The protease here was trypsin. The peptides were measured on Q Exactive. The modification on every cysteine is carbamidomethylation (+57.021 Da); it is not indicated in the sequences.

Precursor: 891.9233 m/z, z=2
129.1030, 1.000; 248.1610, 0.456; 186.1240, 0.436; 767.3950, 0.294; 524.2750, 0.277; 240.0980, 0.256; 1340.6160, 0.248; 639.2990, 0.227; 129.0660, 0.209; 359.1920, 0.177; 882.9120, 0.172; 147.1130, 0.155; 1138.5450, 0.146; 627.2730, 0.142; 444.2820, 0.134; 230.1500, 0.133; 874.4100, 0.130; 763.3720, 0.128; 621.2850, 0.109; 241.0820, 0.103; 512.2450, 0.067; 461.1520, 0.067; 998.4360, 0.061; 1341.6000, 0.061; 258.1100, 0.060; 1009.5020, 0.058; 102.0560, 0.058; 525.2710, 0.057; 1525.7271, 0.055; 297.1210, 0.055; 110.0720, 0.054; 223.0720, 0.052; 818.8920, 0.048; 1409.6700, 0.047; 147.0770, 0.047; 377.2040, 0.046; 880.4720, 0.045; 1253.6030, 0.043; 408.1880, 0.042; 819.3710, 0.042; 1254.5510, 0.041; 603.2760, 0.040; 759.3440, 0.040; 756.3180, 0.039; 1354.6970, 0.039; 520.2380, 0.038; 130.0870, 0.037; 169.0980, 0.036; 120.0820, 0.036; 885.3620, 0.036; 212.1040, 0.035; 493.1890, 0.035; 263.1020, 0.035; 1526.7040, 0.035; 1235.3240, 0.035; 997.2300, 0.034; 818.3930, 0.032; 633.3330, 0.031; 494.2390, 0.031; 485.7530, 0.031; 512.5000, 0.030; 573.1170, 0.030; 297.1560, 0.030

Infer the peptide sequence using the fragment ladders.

Precursor m/z = 891.9233, charge = 2+, neutral mass = 1781.832 Da.

y ladder from the C-terminus, baseline water + proton = 19.018:
y1 147.1130: +128.0952 = K
y2 248.1610: +101.0480 = T
y3 377.2040: +129.0430 = E
y4 524.2750: +147.0710 = F
y5 639.2990: +115.0240 = D
y6 767.3950: +128.0960 = K
y7 880.4720: +113.0770 = L/I
y8 1009.5020: +129.0300 = E
y9 1138.5450: +129.0430 = E
y11 1340.6160: +202.0710 = a gap (could be A + M, or D + S, in either order)
y13 1525.7271: +185.1111 = a gap (could be G + K, in either order)
Subtract the last y ion from the whole peptide (MH+): 257.11 = a gap (could be A + W, or E + Q, in either order)

Sequence with mass gaps: [257.11][185.1111][202.0710]EELKDFETK. Read L as L or I.

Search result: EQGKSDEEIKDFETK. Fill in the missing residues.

EQ accounts for the 257.11 gap (calc. 257.101).
GK accounts for the 185.1111 gap (calc. 185.116).
SD accounts for the 202.0710 gap (calc. 202.059).
The peptide's calculated mass is 1781.832 Da.

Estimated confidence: 99%
Assigned peaks:
- 147.11: y1
- 248.16: y2
- 377.20: y3
- 524.28: y4
- 639.30: y5
- 767.40: y6
- 880.47: y7
- 1009.50: y8
- 1138.55: y9
- 1253.60: y10
- 1340.62: y11
- 1525.73: y13
- 763.37: y13^2+
- 258.11: b2
- 129.10: y1-18
- 130.09: y1-17
- 230.15: y2-18
- 359.19: y3-18
- 621.29: y5-18
- 818.39: y14-18^2+
- 818.89: y14-17^2+
- 240.10: b2-18
- 241.08: b2-17
- 297.12: b3-18
- 512.25: b5-18
- 627.27: b6-18
- 756.32: b7-18
- 885.36: b8-18
- 998.44: b9-18
- 759.34: b13-18^2+
- 102.06: a1
- 882.91: precursor-18^2+
- 186.12: int. GK
- 263.10: int. DF
- 461.15: int. SDEE
- 520.24: int. KDFE
- 120.08: F immonium